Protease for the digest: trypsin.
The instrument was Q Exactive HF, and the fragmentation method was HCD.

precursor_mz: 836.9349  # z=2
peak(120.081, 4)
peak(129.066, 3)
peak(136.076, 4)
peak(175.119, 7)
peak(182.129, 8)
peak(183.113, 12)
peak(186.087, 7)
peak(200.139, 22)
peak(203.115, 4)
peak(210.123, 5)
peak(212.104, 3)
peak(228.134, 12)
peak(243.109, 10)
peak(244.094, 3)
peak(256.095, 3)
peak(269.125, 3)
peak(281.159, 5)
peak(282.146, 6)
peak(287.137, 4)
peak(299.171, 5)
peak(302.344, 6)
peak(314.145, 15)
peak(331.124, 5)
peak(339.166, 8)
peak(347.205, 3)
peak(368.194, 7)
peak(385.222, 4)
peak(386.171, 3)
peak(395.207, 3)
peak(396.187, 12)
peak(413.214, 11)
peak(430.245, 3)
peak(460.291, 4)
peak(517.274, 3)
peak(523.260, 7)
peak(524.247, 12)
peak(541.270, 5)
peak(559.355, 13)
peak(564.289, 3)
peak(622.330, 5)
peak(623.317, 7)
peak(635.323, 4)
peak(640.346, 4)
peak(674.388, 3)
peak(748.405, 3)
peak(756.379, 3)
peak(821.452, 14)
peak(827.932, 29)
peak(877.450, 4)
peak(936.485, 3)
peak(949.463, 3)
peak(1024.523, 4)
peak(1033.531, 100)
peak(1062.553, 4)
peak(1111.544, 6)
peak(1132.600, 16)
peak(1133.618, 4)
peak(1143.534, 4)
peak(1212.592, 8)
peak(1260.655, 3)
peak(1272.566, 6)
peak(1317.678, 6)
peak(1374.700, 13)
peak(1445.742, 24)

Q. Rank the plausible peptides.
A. QVAGGQVPDFDVLATR
Confidence: 0.99

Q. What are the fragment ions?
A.
175.119	y1
347.205	y3
460.291	y4
559.355	y5
674.388	y6
821.452	y7
936.485	y8
1033.531	y9
517.274	y9++
1132.600	y10
1260.655	y11
1317.678	y12
1374.700	y13
1445.742	y14
228.134	b2
299.171	b3
413.214	b5
541.270	b6
640.346	b7
210.123	b2-H2O
281.159	b3-H2O
282.146	b3-NH3
339.166	b4-NH3
395.207	b5-H2O
396.187	b5-NH3
523.260	b6-H2O
524.247	b6-NH3
622.330	b7-H2O
623.317	b7-NH3
200.139	a2
385.222	a5
827.932	p-H2O++
129.066	int(AG)
186.087	int(GQ)
243.109	int(GGQ)
314.145	int(AGGQ)
120.081	imm. F
Apparently also in the isolation window: DSAGMTSFELAC(+57.02)SLGK, charge 2, m/z 837.38; its peaks: b4 331.124, y7 748.405, y8 877.450, y10 1111.544, y11 1212.592